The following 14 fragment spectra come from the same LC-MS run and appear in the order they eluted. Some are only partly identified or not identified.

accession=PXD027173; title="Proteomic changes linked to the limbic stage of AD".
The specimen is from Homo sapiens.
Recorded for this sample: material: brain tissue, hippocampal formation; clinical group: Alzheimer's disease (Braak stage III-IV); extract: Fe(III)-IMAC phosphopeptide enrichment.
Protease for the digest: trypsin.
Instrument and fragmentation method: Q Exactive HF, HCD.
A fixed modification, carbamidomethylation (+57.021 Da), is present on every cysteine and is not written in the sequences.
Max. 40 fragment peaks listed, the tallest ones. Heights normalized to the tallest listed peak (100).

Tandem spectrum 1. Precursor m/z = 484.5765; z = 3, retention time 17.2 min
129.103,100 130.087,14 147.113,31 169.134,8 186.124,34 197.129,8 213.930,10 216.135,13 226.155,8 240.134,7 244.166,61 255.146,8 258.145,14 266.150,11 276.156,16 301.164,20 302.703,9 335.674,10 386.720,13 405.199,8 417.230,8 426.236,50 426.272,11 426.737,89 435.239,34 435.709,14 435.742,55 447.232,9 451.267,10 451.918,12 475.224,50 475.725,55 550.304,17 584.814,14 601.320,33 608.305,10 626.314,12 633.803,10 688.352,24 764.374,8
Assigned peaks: 147.113 is y1, 276.156 is y2, 405.199 is y3, 601.320 is y5, 301.164 is y5 2+, 688.352 is y6, 550.304 is y10 2+, 633.803 is y11 2+, 186.124 is b2, 764.374 is b7, 129.103 is y1-H2O, 130.087 is y1-NH3, 258.145 is y2-H2O, 335.674 is y6-H2O 2+, 584.814 is y11-H3PO4 2+, 255.146 is b3-H3PO4, 451.267 is b5-H3PO4, 451.918 is precursor-H3PO4 3+
Call: GKS[Phospho]PVSKSPVEEK
Assignment confidence: confident
Lower-ranked matches: nothing close
Monoisotopic mass: 1450.7069 Da
Matched intensity: 41%
Protein match: Neurofilament medium polypeptide (NEFM, P07197)
Location: 665-677

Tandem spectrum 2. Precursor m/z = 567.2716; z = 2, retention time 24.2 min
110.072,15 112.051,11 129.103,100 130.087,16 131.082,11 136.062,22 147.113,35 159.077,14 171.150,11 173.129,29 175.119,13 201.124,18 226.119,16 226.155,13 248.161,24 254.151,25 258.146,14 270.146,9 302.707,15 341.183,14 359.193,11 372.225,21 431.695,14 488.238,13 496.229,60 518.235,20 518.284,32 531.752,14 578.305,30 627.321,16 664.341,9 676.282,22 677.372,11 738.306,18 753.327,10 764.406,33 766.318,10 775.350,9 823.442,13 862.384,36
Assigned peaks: 147.113 is y1, 372.225 is y3, 676.282 is y5, 775.350 is y6, 862.384 is y7, 431.695 is y7 2+, 488.238 is y8 2+, 531.752 is y9 2+, 159.077 is b2, 359.193 is b4, 129.103 is y1-H2O, 130.087 is y1-NH3, 258.146 is y2-NH3, 578.305 is y5-H3PO4, 677.372 is y6-H3PO4, 764.406 is y7-H3PO4, 254.151 is b3-H2O, 341.183 is b4-H2O, 664.341 is b7-H3PO4, 131.082 is a2, 518.284 is precursor-H3PO4 2+, 173.129 is internal SI-CO, 201.124 is internal SI, 226.119 is internal PQ, 110.072 is immonium H
Call: ASISVHS[Phospho]PQK
Assignment confidence: confident
Lower-ranked matches: nothing close
Monoisotopic mass: 1132.5278 Da
Matched intensity: 68%
Protein match: A-kinase anchor protein 10, mitochondrial (AKAP10, O43572)
Location: 46-55

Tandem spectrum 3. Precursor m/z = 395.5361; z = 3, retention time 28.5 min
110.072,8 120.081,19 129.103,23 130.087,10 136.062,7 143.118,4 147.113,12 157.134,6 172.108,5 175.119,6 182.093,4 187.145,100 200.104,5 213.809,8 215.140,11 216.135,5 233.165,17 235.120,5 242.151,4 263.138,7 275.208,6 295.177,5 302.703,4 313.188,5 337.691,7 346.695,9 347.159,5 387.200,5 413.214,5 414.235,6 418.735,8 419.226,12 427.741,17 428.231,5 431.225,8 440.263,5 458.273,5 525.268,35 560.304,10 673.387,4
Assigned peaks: 147.113 is y1, 275.208 is y2, 215.140 is b2, 414.235 is b4, 129.103 is y1-H2O, 130.087 is y1-NH3, 560.304 is y5-H3PO4, 673.387 is y6-H3PO4, 187.145 is a2, 313.188 is internal LQA
Call: TLQALS[Phospho]SEKK
Assignment confidence: tentative
Lower-ranked matches: TLQALSS[Phospho]EKK (tentative)
Same sequence; the site is what is uncertain.
Protein match: Serine/threonine-protein kinase DCLK2 (DCLK2, Q8N568)
Location: 61-70

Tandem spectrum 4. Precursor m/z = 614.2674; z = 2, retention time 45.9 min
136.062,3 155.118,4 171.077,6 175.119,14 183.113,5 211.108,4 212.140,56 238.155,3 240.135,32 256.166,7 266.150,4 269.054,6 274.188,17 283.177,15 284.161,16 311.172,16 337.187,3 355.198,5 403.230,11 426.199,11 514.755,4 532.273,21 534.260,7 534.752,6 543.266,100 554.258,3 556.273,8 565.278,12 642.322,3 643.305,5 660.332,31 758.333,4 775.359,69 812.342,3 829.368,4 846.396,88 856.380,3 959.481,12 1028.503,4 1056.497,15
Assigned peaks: 175.119 is y1, 274.188 is y2, 403.230 is y3, 532.273 is y4, 660.332 is y5, 775.359 is y6, 846.396 is y7, 959.481 is y8, 269.054 is b2, 642.322 is y5-H2O, 643.305 is y5-NH3, 758.333 is y6-NH3, 829.368 is y7-NH3, 1028.503 is y9-H3PO4, 514.755 is y9-H3PO4 2+, 171.077 is b2-H3PO4, 284.161 is b3-H3PO4, 355.198 is b4-H3PO4, 565.278 is precursor-H3PO4 2+
Call: TS[Phospho]LADQEEVR
Assignment confidence: confident
Lower-ranked matches: nothing close
Monoisotopic mass: 1226.5180 Da
Matched intensity: 52%
Protein match: Phospholipid-transporting ATPase IA (ATP8A1, Q9Y2Q0)
Location: 28-37

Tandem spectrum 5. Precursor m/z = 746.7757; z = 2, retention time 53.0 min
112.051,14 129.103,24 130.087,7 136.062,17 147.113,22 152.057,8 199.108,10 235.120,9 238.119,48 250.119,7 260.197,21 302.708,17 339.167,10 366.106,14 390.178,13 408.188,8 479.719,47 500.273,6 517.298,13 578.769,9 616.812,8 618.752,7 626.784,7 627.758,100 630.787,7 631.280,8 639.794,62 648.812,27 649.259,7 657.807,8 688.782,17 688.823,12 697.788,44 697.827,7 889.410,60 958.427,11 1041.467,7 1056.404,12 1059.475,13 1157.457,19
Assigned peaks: 147.113 is y1, 260.197 is y2, 517.298 is y4, 889.410 is y7, 1056.404 is y8, 1157.457 is y9, 627.758 is y10 2+, 129.103 is y1-H2O, 130.087 is y1-NH3, 500.273 is y4-NH3, 958.427 is y8-H3PO4, 479.719 is y8-H3PO4 2+, 1059.475 is y9-H3PO4, 578.769 is y10-H3PO4 2+, 618.752 is y10-H2O 2+, 238.119 is b3-H3PO4, 339.167 is b4-H3PO4, 697.788 is precursor-H3PO4 2+, 199.108 is internal PT, 366.106 is internal PTS[Phospho]
Call: S[Phospho]APTS[Phospho]PCDQEIK
Assignment confidence: confident
Lower-ranked matches: nothing close
Monoisotopic mass: 1491.5354 Da
Matched intensity: 65%
Protein match: Protein kinase C epsilon type (PRKCE, Q02156)
Location: 346-357

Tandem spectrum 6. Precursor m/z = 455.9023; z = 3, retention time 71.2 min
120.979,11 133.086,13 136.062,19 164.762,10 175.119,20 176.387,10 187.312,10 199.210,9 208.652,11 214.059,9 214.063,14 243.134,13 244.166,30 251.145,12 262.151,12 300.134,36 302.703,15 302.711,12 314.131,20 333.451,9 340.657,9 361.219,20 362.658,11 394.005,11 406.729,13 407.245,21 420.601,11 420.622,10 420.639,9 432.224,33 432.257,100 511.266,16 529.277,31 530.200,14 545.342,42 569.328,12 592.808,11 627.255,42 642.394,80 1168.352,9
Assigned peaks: 175.119 is y1, 262.151 is y2, 361.219 is y3, 432.257 is y4, 545.342 is y5, 642.394 is y6, 530.200 is b4, 627.255 is b5, 314.131 is b5 2+, 362.658 is b6 2+, 432.224 is b4-H3PO4, 529.277 is b5-H3PO4
Call: KFSS[Phospho]PPPLAVSR
Assignment confidence: leaning
Lower-ranked matches: KFS[Phospho]SPPPLAVSR (doubtful)
Same sequence; the site is what is uncertain.
Protein match: Ras-specific guanine nucleotide-releasing factor 2 (RASGRF2, O14827)
Location: 724-735

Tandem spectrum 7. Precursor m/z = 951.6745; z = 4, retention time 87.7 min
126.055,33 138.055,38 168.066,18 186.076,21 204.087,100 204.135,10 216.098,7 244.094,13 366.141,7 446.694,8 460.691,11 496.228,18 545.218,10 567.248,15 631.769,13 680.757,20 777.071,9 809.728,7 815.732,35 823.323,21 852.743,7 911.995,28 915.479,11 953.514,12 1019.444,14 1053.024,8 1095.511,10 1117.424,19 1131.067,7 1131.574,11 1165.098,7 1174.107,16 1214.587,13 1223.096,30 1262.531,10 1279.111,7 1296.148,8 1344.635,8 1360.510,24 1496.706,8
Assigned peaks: 204.135 is y2, 915.479 is y8, 911.995 is y16 2+, 1053.024 is y18 2+, 1223.096 is y21 2+, 815.732 is y21 3+, 1344.635 is y23 2+, 953.514 is y17-H3PO4 2+, 1174.107 is y21-H3PO4 2+, 1214.587 is y21-NH3 2+, 1279.111 is y22-NH3 2+
Call: VTNHEDGS[Phospho]PVNEPNETT[Phospho]PLTEPEKLPLKEEDGK
Assignment confidence: tentative
Lower-ranked matches: VT[Phospho]NHEDGSPVNEPNETT[Phospho]PLTEPEKLPLKEEDGK (doubtful)
Same sequence; the site is what is uncertain.

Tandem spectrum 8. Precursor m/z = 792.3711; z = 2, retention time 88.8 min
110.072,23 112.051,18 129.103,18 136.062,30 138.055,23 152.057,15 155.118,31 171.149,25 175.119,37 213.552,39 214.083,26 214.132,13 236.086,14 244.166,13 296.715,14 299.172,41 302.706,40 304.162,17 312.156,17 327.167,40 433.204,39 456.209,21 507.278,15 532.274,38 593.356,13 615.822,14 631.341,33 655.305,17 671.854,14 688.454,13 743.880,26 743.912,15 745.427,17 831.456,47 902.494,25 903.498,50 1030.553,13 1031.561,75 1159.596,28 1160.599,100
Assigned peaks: 175.119 is y1, 304.162 is y2, 433.204 is y3, 532.274 is y4, 631.341 is y5, 831.456 is y7, 902.494 is y8, 1030.553 is y9, 1159.596 is y10, 214.083 is b3-H3PO4, 327.167 is b4-H3PO4, 456.209 is b5-H3PO4, 655.305 is b7-H3PO4
Call: SGS[Phospho]IEQASLVVEER
Assignment confidence: leaning
Lower-ranked matches: S[Phospho]GSIEQASLVVEER (doubtful)
Same sequence; the site is what is uncertain.
Protein match: Regulating synaptic membrane exocytosis protein 1 (RIMS1, Q86UR5)
Location: 1278-1291

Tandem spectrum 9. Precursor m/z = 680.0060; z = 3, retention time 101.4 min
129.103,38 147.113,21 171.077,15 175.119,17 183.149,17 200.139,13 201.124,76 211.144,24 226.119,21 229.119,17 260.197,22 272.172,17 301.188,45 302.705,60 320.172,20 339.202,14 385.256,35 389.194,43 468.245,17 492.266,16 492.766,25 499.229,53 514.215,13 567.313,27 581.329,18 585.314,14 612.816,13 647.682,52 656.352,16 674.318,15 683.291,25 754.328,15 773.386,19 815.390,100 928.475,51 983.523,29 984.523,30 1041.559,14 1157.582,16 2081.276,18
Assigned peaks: 175.119 is y1, 272.172 is y2, 385.256 is y3, 815.390 is y7, 928.475 is y8, 1041.559 is y9, 320.172 is b2, 683.291 is b5, 754.328 is b6, 499.229 is b8 2+, 389.194 is b3-H3PO4, 585.314 is b5-H3PO4, 656.352 is b6-H3PO4
Call: RYS[Phospho]PVAKDLLGEEDIPR
Assignment confidence: confident
Lower-ranked matches: nothing close
Monoisotopic mass: 2036.9932 Da
Matched intensity: 38%
Protein match: Disks large homolog 4 (DLG4, P78352)
Location: 293-309

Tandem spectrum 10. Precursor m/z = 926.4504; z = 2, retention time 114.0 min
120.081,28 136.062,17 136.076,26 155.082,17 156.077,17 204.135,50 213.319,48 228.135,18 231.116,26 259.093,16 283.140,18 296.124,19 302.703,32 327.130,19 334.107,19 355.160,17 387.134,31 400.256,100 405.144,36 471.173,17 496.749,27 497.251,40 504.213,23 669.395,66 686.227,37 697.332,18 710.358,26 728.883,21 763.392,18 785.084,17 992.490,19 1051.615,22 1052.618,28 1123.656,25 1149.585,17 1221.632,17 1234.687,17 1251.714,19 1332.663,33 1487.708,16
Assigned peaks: 204.135 is y2, 400.256 is y4, 669.395 is y7, 1149.585 is y11, 334.107 is b3, 405.144 is b4, 504.213 is b5, 1051.615 is y11-H3PO4, 387.134 is b4-H2O, 1052.618 is y11-H3PO4 iso1
Call: MDSAVQASLS[Phospho]LPATPVGK
Assignment confidence: tentative
Lower-ranked matches: MDSAVQAS[Phospho]LSLPATPVGK (doubtful)
Same sequence; the site is what is uncertain.
Protein match: Nuclear distribution protein nudE-like 1 (NDEL1, Q9GZM8)
Location: 206-223

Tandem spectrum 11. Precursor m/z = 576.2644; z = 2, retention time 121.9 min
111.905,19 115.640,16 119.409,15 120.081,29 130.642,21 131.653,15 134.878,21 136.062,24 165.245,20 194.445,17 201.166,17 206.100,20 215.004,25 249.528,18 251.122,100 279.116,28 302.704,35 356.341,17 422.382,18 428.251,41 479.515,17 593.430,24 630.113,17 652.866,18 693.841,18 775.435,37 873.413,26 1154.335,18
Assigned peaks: 873.413 is y7, 279.116 is b2, 428.251 is y4-H3PO4, 775.435 is y7-H3PO4, 251.122 is a2, 120.081 is immonium F
Call: MFLSFPTT[Phospho]K
Assignment confidence: tentative
Lower-ranked matches: MFLSFPT[Phospho]TK (doubtful); MFLS[Phospho]FPTTK (doubtful)
Same sequence; the site is what is uncertain.

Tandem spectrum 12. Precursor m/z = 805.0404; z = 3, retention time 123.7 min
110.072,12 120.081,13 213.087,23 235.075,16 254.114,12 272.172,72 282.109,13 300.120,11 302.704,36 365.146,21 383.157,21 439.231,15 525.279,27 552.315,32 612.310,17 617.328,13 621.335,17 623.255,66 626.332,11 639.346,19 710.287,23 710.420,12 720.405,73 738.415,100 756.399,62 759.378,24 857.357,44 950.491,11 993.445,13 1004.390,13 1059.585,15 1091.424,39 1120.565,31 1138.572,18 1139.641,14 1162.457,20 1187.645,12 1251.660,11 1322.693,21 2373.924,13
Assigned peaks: 272.172 is y2, 623.255 is y5, 710.287 is y6, 857.357 is y7, 1004.390 is y8, 1091.424 is y9, 1162.457 is y10, 439.231 is b4, 552.315 is b5, 639.346 is b6, 738.415 is b7, 950.491 is b9, 1138.572 is b11, 1251.660 is b12, 626.332 is b12 2+, 1322.693 is b13, 525.279 is y5-H3PO4, 612.310 is y6-H3PO4, 759.378 is y7-H3PO4, 993.445 is y9-H3PO4, 621.335 is b6-H2O, 720.405 is b7-H2O, 1120.565 is b11-H2O, 617.328 is b12-H2O 2+, 710.420 is a7, 213.087 is internal PD, 235.075 is internal SM[Oxidation], 282.109 is internal PDS-H2O, 300.120 is internal PDS, 110.072 is immonium H, 120.081 is immonium F
Call: HSTLLSVPDSTLASM[Oxidation]FSPSS[Phospho]PR
Assignment confidence: fairly confident
Lower-ranked matches: HSTLLSVPDSTLASM[Oxidation]FSPS[Phospho]SPR (doubtful)
Same sequence; the site is what is uncertain.
Monoisotopic mass: 2412.1032 Da
Matched intensity: 80%
Protein match: BTB/POZ domain-containing protein KCTD8 (KCTD8, Q6ZWB6)
Location: 59-80

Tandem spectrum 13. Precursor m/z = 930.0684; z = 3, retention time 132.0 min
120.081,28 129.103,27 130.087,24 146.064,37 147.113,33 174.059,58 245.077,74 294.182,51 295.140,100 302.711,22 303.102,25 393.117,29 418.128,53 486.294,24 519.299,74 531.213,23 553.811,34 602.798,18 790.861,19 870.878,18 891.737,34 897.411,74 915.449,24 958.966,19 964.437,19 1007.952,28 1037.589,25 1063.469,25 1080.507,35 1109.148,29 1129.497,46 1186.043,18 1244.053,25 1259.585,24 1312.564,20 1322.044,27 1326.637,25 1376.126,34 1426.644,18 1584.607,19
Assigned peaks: 147.113 is y1, 294.182 is y2, 1037.589 is y9, 519.299 is y9 2+, 602.798 is y10 2+, 790.861 is y14 2+, 1584.607 is b14, 129.103 is y1-H2O, 130.087 is y1-NH3, 553.811 is y10-H3PO4 2+, 897.411 is precursor-H3PO4 3+, 393.117 is internal QS[Phospho]P, 120.081 is immonium F
Call: MEDLDQS[Phospho]PLVSSSDS[Phospho]PPRPQPAFK
Assignment confidence: tentative
Lower-ranked matches: nothing close

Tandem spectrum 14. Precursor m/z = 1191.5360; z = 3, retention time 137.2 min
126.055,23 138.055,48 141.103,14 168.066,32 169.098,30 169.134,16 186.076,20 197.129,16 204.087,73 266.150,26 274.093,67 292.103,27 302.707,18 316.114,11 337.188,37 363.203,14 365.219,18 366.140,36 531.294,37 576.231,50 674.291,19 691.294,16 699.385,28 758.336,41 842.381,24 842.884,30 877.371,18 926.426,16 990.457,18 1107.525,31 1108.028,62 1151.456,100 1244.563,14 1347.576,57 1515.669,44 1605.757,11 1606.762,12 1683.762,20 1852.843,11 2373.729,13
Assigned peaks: 1151.456 is y10, 576.231 is y10 2+, 1347.576 is y12, 674.291 is y12 2+, 1515.669 is y14, 758.336 is y14 2+, 1683.762 is y16, 842.381 is y16 2+, 926.426 is y18 2+, 1107.525 is y22 2+, 316.114 is b3, 691.294 is b6, 877.371 is b7, 990.457 is b8, 266.150 is internal PPA, 337.188 is internal PAPA, 363.203 is internal PPPA, 365.219 is internal PAPV, 531.294 is internal PPPAPA, 842.884 is y16 2+ iso1, 1108.028 is y22 2+ iso1
Call: AEDLDFWLSTT[Phospho]PPPAPAPAPAPVPSTDECEDAK
Assignment confidence: tentative
Lower-ranked matches: AEDLDFWLS[Phospho]TTPPPAPAPAPAPVPSTDECEDAK (doubtful); AEDLDFWLST[Phospho]TPPPAPAPAPAPVPSTDECEDAK (doubtful)
Same sequence; the site is what is uncertain.
Protein match: Isoform 2 of AP-3 complex subunit delta-1 (AP3D1, O14617-2)
Location: 777-809